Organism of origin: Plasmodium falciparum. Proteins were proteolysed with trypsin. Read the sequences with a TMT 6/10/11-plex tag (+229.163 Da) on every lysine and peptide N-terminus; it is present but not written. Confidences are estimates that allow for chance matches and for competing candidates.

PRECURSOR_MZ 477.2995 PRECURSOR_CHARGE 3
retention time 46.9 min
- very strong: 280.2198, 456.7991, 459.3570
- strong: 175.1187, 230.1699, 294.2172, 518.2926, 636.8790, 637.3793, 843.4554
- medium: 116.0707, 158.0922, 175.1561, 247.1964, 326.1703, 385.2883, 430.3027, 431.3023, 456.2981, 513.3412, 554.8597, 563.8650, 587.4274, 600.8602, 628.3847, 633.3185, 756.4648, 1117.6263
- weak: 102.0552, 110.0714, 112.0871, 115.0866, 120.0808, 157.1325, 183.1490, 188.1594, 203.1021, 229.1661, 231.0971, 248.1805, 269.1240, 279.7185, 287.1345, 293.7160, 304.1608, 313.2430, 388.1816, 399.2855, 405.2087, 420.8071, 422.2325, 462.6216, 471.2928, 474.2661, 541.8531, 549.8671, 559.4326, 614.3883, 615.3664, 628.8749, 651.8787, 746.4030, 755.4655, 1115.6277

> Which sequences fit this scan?
#1 KPLDITER | almost certain

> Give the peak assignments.
102.0552: Imm-E; 112.0871: Imm-R-NH3; 158.0922: y1-NH3; 175.1187: y1; 230.1699: whole tag; 287.1345: y2-NH3; 294.2172: b1 2+; 304.1608: y2; 326.1703: PLD internal; 388.1816: y3-NH3; 399.2855: b3 2+; 405.2087: y3; 422.2325: y7 2+; 456.7991: b4 2+; 471.2928: precursor-H2O 3+; 513.3412: b5 2+; 518.2926: y4; 554.8597: b6-H2O 2+; 559.4326: a1; 563.8650: b6 2+; 587.4274: b1; 628.3847: b7 2+; 633.3185: y5; 746.4030: y6; 843.4554: y7